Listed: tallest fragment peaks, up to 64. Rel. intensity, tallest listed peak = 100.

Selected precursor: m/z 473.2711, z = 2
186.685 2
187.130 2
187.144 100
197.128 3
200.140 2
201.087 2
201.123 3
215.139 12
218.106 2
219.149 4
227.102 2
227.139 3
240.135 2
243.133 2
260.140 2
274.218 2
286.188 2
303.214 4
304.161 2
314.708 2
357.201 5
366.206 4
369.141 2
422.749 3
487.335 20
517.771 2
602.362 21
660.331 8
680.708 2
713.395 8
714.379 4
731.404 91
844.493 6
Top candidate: TIEDALKR - very high
Modifications: none | Formula: C40H72N12O14 | Calculated mass: 944.5291 Da | Bond coverage: 5 of 7 | Organism: Chlorobaculum tepidum | Measured neutral mass: 944.528 Da | Peptide ends: one end was not made by the enzyme | Stretches of unproven order: A5-L6, K7-R8
Fragment ions: a2 at 187.144, b2-H2O at 197.128, b2 at 215.139, int. IE at 243.133, y2-NH3 at 286.188, y2 at 303.214, y6-H2O++ at 357.201, y6++ at 366.206, y7++ at 422.749, y4 at 487.335, y5 at 602.362, y6-H2O at 713.395, y6-NH3 at 714.379, y6 at 731.404, y7 at 844.493

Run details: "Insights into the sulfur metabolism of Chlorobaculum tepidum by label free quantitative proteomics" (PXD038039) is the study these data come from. The sample analysed here came from Chlorobaculum tepidum TLS. Recorded for this sample: material: whole cell lysate; time: 40 hours post incubation. Protease: trypsin. Fragmentation was carried out by HCD.